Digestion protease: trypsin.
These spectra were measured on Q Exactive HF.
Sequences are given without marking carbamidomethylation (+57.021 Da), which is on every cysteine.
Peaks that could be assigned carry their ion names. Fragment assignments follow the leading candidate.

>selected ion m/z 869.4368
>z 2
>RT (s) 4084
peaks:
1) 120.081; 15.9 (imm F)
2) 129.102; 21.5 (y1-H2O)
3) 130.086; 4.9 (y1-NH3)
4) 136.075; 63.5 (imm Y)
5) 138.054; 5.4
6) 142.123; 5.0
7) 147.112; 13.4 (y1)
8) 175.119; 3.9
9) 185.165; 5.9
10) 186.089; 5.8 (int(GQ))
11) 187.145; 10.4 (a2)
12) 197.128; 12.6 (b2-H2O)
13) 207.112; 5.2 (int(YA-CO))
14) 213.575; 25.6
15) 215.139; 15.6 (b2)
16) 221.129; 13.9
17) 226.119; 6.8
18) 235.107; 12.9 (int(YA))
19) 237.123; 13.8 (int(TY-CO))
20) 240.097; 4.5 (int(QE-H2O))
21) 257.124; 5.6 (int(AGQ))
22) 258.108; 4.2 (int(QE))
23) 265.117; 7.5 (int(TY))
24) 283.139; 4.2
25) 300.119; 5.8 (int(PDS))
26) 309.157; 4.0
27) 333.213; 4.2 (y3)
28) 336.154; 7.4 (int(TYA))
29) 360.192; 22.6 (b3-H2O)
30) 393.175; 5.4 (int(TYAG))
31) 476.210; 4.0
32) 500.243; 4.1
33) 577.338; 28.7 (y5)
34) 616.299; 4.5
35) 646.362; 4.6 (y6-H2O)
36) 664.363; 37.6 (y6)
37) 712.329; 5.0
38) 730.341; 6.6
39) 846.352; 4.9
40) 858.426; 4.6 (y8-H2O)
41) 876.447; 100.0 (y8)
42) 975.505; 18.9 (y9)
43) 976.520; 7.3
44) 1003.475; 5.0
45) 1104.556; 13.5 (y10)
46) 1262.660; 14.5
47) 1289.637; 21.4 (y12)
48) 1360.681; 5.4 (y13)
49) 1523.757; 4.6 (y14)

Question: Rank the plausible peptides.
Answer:
1. ITYAGQEVPDSPFSVK	very strong, 99%

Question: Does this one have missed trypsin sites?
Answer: It has none.